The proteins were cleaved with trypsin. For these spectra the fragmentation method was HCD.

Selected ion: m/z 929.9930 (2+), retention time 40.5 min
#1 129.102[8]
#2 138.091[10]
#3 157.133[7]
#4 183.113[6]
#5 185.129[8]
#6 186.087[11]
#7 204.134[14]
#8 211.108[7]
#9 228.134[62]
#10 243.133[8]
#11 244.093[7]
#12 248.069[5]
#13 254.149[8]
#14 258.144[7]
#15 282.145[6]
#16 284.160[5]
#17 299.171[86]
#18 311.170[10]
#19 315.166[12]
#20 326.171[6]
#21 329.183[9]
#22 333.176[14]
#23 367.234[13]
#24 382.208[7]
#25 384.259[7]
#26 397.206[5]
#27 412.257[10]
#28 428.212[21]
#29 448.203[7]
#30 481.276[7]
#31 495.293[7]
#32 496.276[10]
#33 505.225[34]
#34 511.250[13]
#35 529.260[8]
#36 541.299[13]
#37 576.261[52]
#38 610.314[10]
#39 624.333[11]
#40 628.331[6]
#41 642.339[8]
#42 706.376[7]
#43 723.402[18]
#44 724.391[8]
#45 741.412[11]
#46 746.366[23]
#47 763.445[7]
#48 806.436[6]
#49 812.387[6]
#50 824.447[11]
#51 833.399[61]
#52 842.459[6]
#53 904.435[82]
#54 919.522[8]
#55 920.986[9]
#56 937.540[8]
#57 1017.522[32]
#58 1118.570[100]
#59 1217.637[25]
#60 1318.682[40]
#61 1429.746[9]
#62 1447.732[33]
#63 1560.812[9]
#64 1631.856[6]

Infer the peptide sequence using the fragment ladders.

Taking the precursor at m/z 929.9930 with its charge of 2+, we get a neutral mass of 1857.971 Da.

y series, C-terminal end first, starting from the mass of water plus a proton (19.018):
y2 204.134: +185.116 = possibly G + K
y3 333.176: +129.042 = E
y4 448.203: +115.027 = D
y5 505.225: +57.022 = G
y6 576.261: +71.036 = A
y? 746.366: +170.105 = possibly A + V, or G + L/I
y? 833.399: +87.033 = S
y? 904.435: +71.036 = A
y? 1017.522: +113.087 = L/I
y? 1118.570: +101.048 = T
y? 1217.637: +99.067 = V
y? 1318.682: +101.045 = T
y? 1447.732: +129.050 = E
y? 1560.812: +113.080 = L/I
y? 1631.856: +71.044 = A
The last y ion falls 227.12 short of MH+, which corresponds to possibly A + R, or L/I + N, or Q + V

Stepping through the b ions from the N-terminus, beginning from a proton (1.007):
b2 228.134: +227.127 = possibly A + R, or L/I + N, or Q + V
b3 299.171: +71.037 = A
b4 412.257: +113.086 = L/I
b5 541.299: +129.042 = E
b6 642.339: +101.040 = T
b7 741.412: +99.073 = V
b8 842.459: +101.047 = T

These steps get as far as <227.127>ALETVTLAS<170.105>AGDE<185.116>, leaving the gaps open. Leu and Ile weigh the same, so both are written L.

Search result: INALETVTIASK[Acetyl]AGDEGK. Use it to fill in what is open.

227.127: IN, 227.127 by calculation
170.105: K[Acetyl], 170.106 by calculation
185.116: GK, 185.116 by calculation
Calculated mass 1857.968 Da; observed 1857.971 Da.

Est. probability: 90%
Ions assigned: 1118.570 y11, 299.171 b3, 904.435 y9, 228.134 b2, 833.399 y8, 576.261 y6, 1318.682 y13, 505.225 y5, 1447.732 y14, 1017.522 y10, 1217.637 y12, 746.366 y7, 428.212 int. NALE, 723.402 b7-H2O, 204.134 y2, 333.176 y3, 541.299 b5, 315.166 y3-H2O, 824.447 b8-H2O, 186.087 int. NA, 741.412 b7, 624.333 b6-H2O, 412.257 b4, 311.170 int. ASK[Acetyl]-H2O, 920.986 p-H2O(2+), 1560.812 y15, 329.183 int. ASK[Acetyl], 937.540 b9-H2O, 129.102 y1-H2O, 724.391 b7-NH3, 642.339 b6, 243.133 int. LE, 185.129 int. AL, 448.203 y4, 244.093 int. AGD, 258.144 int. SK[Acetyl], 211.108 b2-NH3, 157.133 int. AL-CO, 384.259 a4, 1631.856 y16, 282.145 b3-NH3, 842.459 b8